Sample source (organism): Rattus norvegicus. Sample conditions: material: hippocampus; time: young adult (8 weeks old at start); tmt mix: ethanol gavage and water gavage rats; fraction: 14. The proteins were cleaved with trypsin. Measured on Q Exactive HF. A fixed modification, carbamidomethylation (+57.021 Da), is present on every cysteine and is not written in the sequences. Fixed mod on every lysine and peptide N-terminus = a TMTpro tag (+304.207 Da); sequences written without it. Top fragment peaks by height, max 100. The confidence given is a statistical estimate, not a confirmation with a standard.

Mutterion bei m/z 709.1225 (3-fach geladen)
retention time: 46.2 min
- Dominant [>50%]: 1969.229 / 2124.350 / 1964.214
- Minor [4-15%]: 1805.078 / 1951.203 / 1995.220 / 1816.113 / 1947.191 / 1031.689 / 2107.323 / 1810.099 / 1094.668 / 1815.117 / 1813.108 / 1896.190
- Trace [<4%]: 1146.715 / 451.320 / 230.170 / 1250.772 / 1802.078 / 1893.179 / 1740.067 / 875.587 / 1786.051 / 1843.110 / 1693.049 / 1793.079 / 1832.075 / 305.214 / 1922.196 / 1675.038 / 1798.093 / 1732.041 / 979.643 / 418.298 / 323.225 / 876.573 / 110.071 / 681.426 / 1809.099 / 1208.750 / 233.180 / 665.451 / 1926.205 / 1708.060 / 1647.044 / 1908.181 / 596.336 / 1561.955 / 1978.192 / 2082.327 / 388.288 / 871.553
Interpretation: IKEDRPITIK (90%)
Modifications: only the fixed ones; Precursor error: +0.2 ppm; Explained intensity: 9%; Bond coverage: 7 of 9; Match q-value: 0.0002; Neutral mass: 2124.346 Da; Order not shown by the fragments: K2-E3, P6-I7
Peak annotations:
y1+ 451.32
y3+ 665.45
y5+ 875.59
y6+ 1031.69
y7+ 1146.72
y9+ 1708.06
b1+ 418.30
b3+ 979.64
b4+ 1094.67
b5+ 1250.77
b8+ 1561.96
b9+ 1675.04
a9+ 1647.04
cleaved tag 305.21